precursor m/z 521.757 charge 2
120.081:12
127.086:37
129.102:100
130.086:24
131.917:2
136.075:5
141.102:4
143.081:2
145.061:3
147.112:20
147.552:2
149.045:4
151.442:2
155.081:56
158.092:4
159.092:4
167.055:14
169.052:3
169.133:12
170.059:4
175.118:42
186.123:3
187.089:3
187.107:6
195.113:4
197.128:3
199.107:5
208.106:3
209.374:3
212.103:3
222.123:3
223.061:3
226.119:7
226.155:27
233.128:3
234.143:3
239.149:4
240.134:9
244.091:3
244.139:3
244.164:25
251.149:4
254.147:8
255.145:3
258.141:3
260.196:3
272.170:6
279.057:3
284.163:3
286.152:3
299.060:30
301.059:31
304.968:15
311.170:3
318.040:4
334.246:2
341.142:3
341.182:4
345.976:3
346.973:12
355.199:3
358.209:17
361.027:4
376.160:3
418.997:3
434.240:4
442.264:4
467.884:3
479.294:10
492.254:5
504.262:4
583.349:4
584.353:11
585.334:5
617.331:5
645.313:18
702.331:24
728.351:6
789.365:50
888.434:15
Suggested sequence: GPVSGPC(cam)AAAR
Reliability: 0.98
Runners-up: none close
Mods: carbamidomethylation on C7; Molecular formula: C42H71N15O14S; Theoretical neutral mass: 1041.5026 Da; Explained intensity: 35%; Cleavages seen: 5 of 10; Order taken from the database: G1-P2, P6-A10
Assignments: 175.118 y1, 645.313 y6, 702.331 y7, 789.365 y8, 888.434 y9, 155.081 b2, 254.147 b3, 341.182 b4, 158.092 y1-17, 127.086 a2, 226.155 a3

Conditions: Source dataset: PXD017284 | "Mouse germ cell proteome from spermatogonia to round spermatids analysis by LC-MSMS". Sample origin: Mus musculus. Digestion protease: trypsin. Fragmentation was carried out by HCD, with Q Exactive HF as the instrument.